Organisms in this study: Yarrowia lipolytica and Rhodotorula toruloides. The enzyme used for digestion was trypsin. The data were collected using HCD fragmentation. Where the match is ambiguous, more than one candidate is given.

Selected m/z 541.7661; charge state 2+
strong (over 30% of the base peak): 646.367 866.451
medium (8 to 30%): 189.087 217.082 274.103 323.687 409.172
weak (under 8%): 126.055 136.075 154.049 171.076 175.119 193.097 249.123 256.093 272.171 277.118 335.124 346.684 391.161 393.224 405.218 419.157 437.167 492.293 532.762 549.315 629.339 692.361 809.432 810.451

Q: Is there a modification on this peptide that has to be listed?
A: None.

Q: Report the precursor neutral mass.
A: It comes to 1081.518 Da, via (m/z − 1.00728) × 2.

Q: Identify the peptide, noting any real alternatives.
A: SEGYPGVAFR
Conf.: 99%

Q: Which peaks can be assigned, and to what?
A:
- y1, 175.119
- y3, 393.224
- y4, 492.293
- y5, 549.315
- y6, 646.367
- y6²⁺, 323.687
- y7, 809.432
- y7²⁺, 405.218
- y8, 866.451
- b2, 217.082
- b3, 274.103
- b4, 437.167
- y6-NH3, 629.339
- b3-H2O, 256.093
- b4-H2O, 419.157
- a2, 189.087
- a4, 409.172
- prec-H2O²⁺, 532.762
- Y immonium, 136.075

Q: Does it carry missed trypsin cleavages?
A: Missed cleavages: none.

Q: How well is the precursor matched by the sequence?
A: Calc. m/z 541.7669, error -1.5 ppm.

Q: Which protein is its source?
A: RHTO0S18e01178g1_1 (RHTO0S_18e01178g, A0A061BGH7, Rhodotorula toruloides), residues 906 to 915 (other genes whose proteins hold it: 1).

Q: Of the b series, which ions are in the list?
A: b2, b3 and b4.